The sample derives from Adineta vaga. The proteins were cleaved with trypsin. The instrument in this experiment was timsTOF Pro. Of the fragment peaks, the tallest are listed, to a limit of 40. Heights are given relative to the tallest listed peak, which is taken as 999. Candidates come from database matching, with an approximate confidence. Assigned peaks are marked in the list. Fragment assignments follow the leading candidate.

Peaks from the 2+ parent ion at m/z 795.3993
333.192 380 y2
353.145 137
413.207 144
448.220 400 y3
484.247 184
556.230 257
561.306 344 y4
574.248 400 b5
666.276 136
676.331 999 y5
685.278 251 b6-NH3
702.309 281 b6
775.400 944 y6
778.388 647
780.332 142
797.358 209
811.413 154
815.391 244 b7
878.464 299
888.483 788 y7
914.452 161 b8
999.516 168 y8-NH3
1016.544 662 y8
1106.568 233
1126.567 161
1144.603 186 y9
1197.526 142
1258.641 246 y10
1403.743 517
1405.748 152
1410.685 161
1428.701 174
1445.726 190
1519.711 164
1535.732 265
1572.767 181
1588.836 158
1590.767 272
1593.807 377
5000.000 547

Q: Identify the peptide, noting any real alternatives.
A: [Acetyl]-TTSNQQLVDLDWK
Chance of being right: 99%

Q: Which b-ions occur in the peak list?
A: b5, b6, b7 and b8.

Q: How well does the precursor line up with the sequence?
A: Against the calculated m/z of 795.3939, the error is +6.8 ppm.

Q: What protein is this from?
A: COMM domain-containing protein (EDS130_LOCUS30479, A0A815DIB9, Adineta ricciae), residues 2 to 14 (other genes whose proteins hold it: 2).